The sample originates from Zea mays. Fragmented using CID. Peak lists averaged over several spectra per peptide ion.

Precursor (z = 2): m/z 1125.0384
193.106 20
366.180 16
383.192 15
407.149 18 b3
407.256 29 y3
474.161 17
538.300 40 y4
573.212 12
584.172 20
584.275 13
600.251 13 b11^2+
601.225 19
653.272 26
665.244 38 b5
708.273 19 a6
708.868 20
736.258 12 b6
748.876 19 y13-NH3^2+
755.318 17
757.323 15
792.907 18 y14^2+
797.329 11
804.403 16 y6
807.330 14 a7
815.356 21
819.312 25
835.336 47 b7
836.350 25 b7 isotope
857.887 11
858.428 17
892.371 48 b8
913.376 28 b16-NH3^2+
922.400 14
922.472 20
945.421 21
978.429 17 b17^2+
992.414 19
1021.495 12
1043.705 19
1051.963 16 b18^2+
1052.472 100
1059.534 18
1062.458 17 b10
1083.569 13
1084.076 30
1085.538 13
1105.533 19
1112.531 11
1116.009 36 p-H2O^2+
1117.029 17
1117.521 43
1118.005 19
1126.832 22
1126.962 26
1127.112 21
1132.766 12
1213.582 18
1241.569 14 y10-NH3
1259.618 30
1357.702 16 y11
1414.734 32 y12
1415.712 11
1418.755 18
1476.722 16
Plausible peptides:
* YENEEAVGVAHFVEHMLFK (prob. 99%)
Elemental formula: C103H149N25O30S
Theoretical neutral mass: 2248.0623 Da